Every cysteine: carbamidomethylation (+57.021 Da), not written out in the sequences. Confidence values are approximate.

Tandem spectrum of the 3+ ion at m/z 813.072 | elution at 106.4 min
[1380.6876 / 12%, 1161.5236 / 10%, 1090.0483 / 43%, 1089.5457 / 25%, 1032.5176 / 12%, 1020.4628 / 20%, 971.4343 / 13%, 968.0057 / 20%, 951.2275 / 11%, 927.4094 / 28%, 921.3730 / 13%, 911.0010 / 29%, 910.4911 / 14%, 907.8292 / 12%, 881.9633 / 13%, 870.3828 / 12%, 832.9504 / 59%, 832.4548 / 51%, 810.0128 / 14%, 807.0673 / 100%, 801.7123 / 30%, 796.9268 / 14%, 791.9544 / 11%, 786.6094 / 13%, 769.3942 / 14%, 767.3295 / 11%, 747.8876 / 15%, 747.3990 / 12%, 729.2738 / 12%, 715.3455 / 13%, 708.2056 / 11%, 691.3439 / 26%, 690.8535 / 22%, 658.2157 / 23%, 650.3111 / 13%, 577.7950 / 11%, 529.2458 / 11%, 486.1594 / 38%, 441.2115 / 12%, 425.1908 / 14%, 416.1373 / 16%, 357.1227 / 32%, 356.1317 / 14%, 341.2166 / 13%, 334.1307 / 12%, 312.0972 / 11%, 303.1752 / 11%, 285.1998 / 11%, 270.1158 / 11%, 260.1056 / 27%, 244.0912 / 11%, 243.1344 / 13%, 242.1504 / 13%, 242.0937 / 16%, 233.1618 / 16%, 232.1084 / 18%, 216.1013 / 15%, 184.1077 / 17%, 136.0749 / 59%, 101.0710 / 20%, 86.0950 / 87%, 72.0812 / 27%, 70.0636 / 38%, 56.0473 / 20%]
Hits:
#1 QMNEDGVAVILNLLGEHYHER (99%)
Mods: none
Monoisotopic mass: 2436.1856 Da
Bonds covered: 10 of 20
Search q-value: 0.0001
Protein match: proline dehydrogenase (yusM, I3R1E5)
Organism: Haloferax mediterranei
Precursor neutral mass: 2436.194 Da
Order taken from the database: Q1-M2, G6-V7, L11-L14, E16-R21
Explained peaks:
[1380.6876 / 12% (y11), 1161.5236 / 10% (?), 1090.0483 / 43% (y19^2+ 13C), 1089.5457 / 25% (y19^2+), 1032.5176 / 12% (y18^2+), 1020.4628 / 20% (?), 971.4343 / 13% (?), 968.0057 / 20% (y17^2+), 951.2275 / 11% (?), 927.4094 / 28% (y7), 921.3730 / 13% (?), 911.0010 / 29% (y16^2+ 13C), 910.4911 / 14% (y16^2+), 907.8292 / 12% (?), 881.9633 / 13% (?), 870.3828 / 12% (y6), 832.9504 / 59% (y14^2+ 13C), 832.4548 / 51% (y14^2+), 810.0128 / 14% (?), 807.0673 / 100% (precursor-18^3+), 801.7123 / 30% (?), 796.9268 / 14% (y13^2+), 791.9544 / 11% (?), 786.6094 / 13% (?), 769.3942 / 14% (?), 767.3295 / 11% (?), 747.8876 / 15% (?), 747.3990 / 12% (y12^2+), 729.2738 / 12% (?), 715.3455 / 13% (?), 708.2056 / 11% (?), 691.3439 / 26% (?), 690.8535 / 22% (y11^2+), 658.2157 / 23% (b6-17), 650.3111 / 13% (?), 577.7950 / 11% (?), 529.2458 / 11% (?), 486.1594 / 38% (b4-17), 441.2115 / 12% (?), 425.1908 / 14% (?), 416.1373 / 16% (NEDG internal), 357.1227 / 32% (b3-17), 356.1317 / 14% (?), 341.2166 / 13% (ILN internal), 334.1307 / 12% (?), 312.0972 / 11% (?), 303.1752 / 11% (?), 285.1998 / 11% (?), 270.1158 / 11% (?), 260.1056 / 27% (b2), 244.0912 / 11% (NE internal), 243.1344 / 13% (?), 242.1504 / 13% (?), 242.0937 / 16% (b2-18), 233.1618 / 16% (?), 232.1084 / 18% (a2), 216.1013 / 15% (?), 184.1077 / 17% (?), 136.0749 / 59% (imm(Y)), 101.0710 / 20% (a1), 86.0950 / 87% (imm(L/I)), 72.0812 / 27% (imm(V)), 70.0636 / 38% (?), 56.0473 / 20% (?)]

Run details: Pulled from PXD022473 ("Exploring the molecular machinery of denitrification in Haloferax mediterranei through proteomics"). The sample is from Haloferax mediterranei ATCC 33500. Sample details: strain: R-4 (ATCC 33500); material: membrane fraction (detergent micelles); genotype: wild type; treatment: anaerobic with 50 mM nitrate (denitrifying); time: 6 days anaerobic incubation; medium: 20% salt water with 0.5% yeast extract; extract: Triton X-100 solubilised membrane proteins; method: reversed-phase peptide LC, positive ESI QTOF, Auto MS/MS. Proteins were digested with trypsin. Fragment ions were generated by CID.